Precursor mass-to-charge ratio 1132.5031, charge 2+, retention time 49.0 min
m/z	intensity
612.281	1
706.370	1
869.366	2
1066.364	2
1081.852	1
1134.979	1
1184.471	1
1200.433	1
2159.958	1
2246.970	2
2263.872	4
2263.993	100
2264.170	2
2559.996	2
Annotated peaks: 612.281 = y5 | 869.366 = y7 +PC(cam) | 706.370 = b6 | 2263.993 = precursor
Peptide matches:
#1 YTTLVQPSEFGGDPC(cam)HDQGR, weak, 60%
Precursor neutral mass: 2262.992 Da

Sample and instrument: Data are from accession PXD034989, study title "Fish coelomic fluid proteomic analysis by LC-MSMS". Whole fluids stacked on NuPAGE gel and in-gel trypsin digested; HPLC fractions digested in solution. nanoLC on Aurora C18 column with 120 min (fluids) or 40 min (fractions) gradient, timsTOF Pro PASEF DDA. Digested with trypsin. Acquired on timsTOF Pro.